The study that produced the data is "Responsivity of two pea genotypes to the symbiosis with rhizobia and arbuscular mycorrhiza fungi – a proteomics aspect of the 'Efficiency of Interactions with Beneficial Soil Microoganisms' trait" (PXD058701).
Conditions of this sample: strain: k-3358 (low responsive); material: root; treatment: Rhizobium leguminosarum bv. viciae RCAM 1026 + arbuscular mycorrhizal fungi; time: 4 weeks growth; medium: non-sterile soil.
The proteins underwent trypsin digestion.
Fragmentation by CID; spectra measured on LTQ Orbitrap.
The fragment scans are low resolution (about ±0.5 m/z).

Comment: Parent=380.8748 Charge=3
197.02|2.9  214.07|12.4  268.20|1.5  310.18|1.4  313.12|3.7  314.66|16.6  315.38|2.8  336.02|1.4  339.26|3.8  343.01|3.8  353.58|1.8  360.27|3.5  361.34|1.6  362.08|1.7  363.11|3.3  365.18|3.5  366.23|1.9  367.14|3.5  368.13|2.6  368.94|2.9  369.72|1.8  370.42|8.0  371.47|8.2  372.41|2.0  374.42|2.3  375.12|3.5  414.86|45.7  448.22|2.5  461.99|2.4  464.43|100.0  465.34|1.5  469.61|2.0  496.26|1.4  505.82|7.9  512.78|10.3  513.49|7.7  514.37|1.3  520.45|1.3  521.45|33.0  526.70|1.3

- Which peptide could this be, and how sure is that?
  VNVAEERPAR, 0.99

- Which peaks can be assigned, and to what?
  - b2-NH3, 197.02
- b2, 214.07
- b3, 313.12
- y5++, 314.66
- y3, 343.01
- b4-NH3, 367.14
- y6-H2O++, 370.42
- y7++, 414.86
- b8++, 448.22
- y8++, 464.43
- y9++, 521.45